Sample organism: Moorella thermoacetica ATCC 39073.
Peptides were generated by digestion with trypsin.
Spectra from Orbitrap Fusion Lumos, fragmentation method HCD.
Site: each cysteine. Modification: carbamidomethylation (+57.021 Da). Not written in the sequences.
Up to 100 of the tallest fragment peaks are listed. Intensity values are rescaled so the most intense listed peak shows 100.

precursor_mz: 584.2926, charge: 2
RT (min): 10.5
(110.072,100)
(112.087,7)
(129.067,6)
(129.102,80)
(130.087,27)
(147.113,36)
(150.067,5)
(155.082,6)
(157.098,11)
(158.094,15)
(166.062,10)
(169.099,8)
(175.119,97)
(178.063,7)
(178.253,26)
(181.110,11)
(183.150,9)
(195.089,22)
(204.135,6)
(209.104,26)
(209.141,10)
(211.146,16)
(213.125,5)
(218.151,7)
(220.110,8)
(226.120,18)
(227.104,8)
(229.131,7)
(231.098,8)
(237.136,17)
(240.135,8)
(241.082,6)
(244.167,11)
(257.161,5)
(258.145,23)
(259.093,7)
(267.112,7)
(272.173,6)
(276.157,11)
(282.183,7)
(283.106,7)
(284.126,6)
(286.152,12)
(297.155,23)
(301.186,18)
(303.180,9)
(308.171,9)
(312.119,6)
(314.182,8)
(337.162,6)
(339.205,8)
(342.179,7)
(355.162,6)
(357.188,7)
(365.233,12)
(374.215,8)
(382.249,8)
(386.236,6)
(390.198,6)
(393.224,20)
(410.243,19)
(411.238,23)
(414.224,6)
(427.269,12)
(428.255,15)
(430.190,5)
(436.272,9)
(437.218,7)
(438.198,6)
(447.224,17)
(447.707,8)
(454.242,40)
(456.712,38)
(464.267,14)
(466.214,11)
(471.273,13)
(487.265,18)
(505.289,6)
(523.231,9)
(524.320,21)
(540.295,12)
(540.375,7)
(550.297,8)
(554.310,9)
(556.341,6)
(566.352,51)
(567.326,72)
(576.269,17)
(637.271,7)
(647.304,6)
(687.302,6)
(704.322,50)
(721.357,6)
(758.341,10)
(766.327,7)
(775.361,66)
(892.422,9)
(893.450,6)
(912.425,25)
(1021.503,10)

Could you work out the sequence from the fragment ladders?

Precursor record: m/z 584.2926 | charge 2+ | neutral mass 1166.571 Da.

y fragments, read from the C-terminus, starting with one water and one proton (19.018):
y1 147.113: +128.095 = K
y2 276.157: +129.044 = E
y3 390.198: +114.041 = N
y4 447.224: +57.026 = G
y5 576.269: +129.045 = E
y6 647.304: +71.035 = A
y7 704.322: +57.018 = G
y8 775.361: +71.039 = A
y9 912.425: +137.064 = H
From the end of the y ladder to the whole peptide (MH+): 255.15 = a gap consistent with R + V

The b ions, taken from the N-terminus, build up from a proton (1.007):
b(n) 157.098: +156.091 = a gap consistent with R, or G + V
b(n) 393.224: +236.126 = a gap consistent with H + V
b(n) 464.267: +71.043 = A
b(n) 721.357: +257.090 = a gap consistent with C(+57.02) + P, or E + Q
b(n) 892.422: +171.065 = a gap consistent with G + N
From the end of the b ladder to the whole peptide (MH+, less water): 257.15 = a gap consistent with E + K, or R + T

Given the precursor mass, the b ion at 157.098 and the y ion at 912.425 break bonds that are 99.06 apart: V

Partial sequence: {156.091}VHAGAEGNEK.

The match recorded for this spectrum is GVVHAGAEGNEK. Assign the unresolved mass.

156.091: GV, 156.090 by calculation
The whole peptide comes to 1166.568 Da, against 1166.571 measured.

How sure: 0.99
Assigned peaks:
110.072	imm. H
129.102	a2
130.087	y1-NH3
147.113	y1
157.098	b2
258.145	y2-H2O
276.157	y2
308.171	VHA internal
337.162	HAGA internal
365.233	a4
390.198	y3
393.224	b4
430.190	y4-NH3
438.198	b10-NH3++
447.224	y4
447.707	y9-H2O++
456.712	y9++
464.267	b5
576.269	y5
647.304	y6
687.302	y7-NH3
704.322	y7
721.357	b8
758.341	y8-NH3
775.361	y8
892.422	b10
912.425	y9